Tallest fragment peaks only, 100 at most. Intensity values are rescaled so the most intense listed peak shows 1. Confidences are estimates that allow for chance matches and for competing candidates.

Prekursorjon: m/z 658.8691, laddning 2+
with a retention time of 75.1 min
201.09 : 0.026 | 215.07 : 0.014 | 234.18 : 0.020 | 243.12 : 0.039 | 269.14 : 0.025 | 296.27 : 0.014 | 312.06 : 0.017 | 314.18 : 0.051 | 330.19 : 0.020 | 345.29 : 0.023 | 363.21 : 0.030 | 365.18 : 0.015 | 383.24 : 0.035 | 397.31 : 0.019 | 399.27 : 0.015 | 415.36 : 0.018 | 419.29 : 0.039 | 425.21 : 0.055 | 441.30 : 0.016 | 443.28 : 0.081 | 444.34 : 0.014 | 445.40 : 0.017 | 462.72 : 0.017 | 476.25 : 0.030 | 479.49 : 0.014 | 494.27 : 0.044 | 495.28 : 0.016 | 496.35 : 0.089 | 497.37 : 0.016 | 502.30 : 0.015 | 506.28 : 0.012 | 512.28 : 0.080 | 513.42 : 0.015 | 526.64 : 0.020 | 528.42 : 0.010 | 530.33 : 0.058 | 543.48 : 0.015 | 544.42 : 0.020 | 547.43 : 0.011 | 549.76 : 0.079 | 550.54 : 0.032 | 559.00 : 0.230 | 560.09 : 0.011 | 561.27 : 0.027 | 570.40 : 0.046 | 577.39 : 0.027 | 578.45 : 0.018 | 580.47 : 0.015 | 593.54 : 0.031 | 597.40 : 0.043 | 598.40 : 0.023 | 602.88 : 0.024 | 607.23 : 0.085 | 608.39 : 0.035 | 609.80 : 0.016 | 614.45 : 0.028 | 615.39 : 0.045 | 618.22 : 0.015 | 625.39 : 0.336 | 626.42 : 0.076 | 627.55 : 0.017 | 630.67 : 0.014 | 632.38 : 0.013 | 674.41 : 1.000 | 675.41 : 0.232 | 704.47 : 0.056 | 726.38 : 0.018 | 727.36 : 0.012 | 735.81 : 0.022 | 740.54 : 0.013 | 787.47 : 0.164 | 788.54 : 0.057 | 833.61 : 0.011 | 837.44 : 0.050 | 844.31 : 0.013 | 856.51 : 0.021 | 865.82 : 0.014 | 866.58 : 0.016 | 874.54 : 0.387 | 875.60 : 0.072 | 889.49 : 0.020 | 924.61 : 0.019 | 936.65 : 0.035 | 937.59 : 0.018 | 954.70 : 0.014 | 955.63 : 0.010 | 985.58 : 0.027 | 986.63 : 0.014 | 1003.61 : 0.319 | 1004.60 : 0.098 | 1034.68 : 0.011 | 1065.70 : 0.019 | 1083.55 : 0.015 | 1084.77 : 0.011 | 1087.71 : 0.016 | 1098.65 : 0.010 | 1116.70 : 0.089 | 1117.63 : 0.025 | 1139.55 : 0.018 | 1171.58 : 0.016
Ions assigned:
y2 +SK 234.18
y3 +E 363.21
y4 +I 476.25
y5 +T 577.39
y6 +P 674.41
y7 +I 787.47
y8 +S 874.54
y9 +E 1003.61
y10 +I 1116.70
y10++ 559.00
b2 +SL 201.09
b3 +I 314.18
b4 +E 443.28
b5 +S 530.33
y3-H2O 345.29
y8-H2O 856.51
y9-H2O 985.58
b4-H2O 425.21
b5-H2O 512.28
b6-H2O 625.39
b9-H2O 936.65
b4 M+1 444.34
b5-H2O M+1 513.42
b6-H2O M+1 626.42
y6 M+1 675.41
y7 M+1 788.54
y8 M+1 875.60
b9-H2O M+1 937.59
y9-H2O M+1 986.63
y9 M+1 1004.60
y10 M+1 1117.63
First choice: SLIESIPTIESK (prob. 99%)
Precursor error: +0.1 ppm | Matched intensity: 70% | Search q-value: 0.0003 | Neutral mass: 1315.724 Da | Order taken from the database: S1-L2, S11-K12

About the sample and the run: Organisms in this study: Mesomycoplasma hyopneumoniae 232 and Mycoplasma feriruminatoris. Sample details: strain: 232; material: cells; medium: Hayflick medium without glucose with 0.5% sodium pyruvate; time: 48 h growth. Enzyme: trypsin. Instrument = LTQ Orbitrap Velos; fragmentation = CID. Fragment masses are of low resolution, good to about 0.5 m/z.